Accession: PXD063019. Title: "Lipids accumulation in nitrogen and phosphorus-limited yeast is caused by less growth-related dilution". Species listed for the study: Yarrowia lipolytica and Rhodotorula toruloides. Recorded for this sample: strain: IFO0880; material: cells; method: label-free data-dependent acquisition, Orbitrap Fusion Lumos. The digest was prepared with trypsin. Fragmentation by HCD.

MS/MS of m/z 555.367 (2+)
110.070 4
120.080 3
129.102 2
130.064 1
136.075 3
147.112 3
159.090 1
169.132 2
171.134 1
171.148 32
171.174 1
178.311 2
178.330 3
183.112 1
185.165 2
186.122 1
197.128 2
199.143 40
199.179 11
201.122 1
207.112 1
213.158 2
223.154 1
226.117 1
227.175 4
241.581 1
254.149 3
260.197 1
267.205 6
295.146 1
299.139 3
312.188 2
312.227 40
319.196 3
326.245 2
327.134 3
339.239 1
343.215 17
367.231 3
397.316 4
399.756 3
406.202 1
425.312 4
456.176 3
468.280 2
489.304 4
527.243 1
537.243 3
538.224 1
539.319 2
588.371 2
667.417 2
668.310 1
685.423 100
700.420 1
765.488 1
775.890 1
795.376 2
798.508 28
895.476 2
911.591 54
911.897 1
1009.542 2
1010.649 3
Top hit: VVIIPVGITAK
ID confidence: very strong
Modified residues: none
Calculated mass: 1108.7220 Da
Matched intensity: 85%
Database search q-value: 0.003
Specificity: one end was not made by the enzyme
Order not shown by the fragments: G7-I8, T9-A10
Labelled peaks: 129.102 -> y1-H2O; 147.112 -> y1; 169.132 -> internal PV-CO; 171.148 -> a2; 185.165 -> internal VI-CO; 197.128 -> internal PV; 199.143 -> b2; 199.179 -> internal II-CO; 201.122 -> y2-NH3; 213.158 -> internal VI; 227.175 -> internal II; 254.149 -> internal PVG; 312.227 -> b3; 319.196 -> y3; 326.245 -> internal VII; 343.215 -> y7++; 367.231 -> internal IPVG; 397.316 -> a4; 399.756 -> y8++; 425.312 -> b4; 468.280 -> internal PVGIT; 489.304 -> y5; 539.319 -> internal PVGITA; 588.371 -> y6; 667.417 -> y7-H2O; 685.423 -> y7; 798.508 -> y8; 911.591 -> y9; 1010.649 -> y10